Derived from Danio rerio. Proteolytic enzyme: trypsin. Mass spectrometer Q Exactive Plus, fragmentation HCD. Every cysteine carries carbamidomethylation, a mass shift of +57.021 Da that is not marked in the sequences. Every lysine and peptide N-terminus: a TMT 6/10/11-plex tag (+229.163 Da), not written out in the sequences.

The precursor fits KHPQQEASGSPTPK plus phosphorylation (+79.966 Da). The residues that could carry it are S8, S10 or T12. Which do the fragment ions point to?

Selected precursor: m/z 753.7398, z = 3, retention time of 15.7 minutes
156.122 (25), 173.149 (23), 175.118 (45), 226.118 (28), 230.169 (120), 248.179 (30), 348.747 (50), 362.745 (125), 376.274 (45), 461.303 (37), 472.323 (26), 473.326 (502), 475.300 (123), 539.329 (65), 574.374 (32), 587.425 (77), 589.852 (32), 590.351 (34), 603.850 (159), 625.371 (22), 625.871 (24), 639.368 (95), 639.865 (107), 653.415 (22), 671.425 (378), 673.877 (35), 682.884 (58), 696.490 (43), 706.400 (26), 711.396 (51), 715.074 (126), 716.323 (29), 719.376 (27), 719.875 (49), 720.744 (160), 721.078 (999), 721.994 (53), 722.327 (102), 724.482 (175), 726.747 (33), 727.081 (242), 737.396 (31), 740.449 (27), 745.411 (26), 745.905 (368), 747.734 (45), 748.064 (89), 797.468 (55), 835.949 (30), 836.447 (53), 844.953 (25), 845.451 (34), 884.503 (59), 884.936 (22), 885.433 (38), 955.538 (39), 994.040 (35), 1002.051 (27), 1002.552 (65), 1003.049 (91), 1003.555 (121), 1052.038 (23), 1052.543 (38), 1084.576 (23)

The position is S10, as in KHPQQEASGS[+79.9663]PTPK. Agreement with b8++ at 682.884 and b9++ at 711.396 is found for S10 but not for S8. A fit to y3+ at 574.374 and y4+ at 671.425 is obtained with S10 and not with T12.

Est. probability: 0.99
Explained peaks: 226.12 [PQ internal], 230.17 [tag ion], 362.75 [b2++], 376.27 [y1+], 473.33 [y2+], 475.30 [b4++], 539.33 [b5++], 574.37 [y3+], 587.43 [b1+], 603.85 [b6++], 639.37 [b7++], 639.87 [b7++ M+1], 653.42 [y4-H2O+], 671.43 [y4+], 673.88 [b8-H2O++], 682.88 [b8++], 696.49 [a2+], 711.40 [b9++], 719.38 [y12-H3PO4++], 721.08 [precursor-H3PO4+++], 724.48 [b2+], 740.45 [y5-H3PO4+], 745.91 [b10-H3PO4++], 747.73 [precursor-H2O+++], 748.06 [precursor-NH3+++], 797.47 [y6-H3PO4+], 844.95 [b12-H3PO4++], 845.45 [b12-H3PO4++ M+1], 884.50 [y7-H3PO4+], 884.94 [b12-H2O++], 885.43 [b12-NH3++], 955.54 [y8-H3PO4+], 1084.58 [y9-H3PO4+]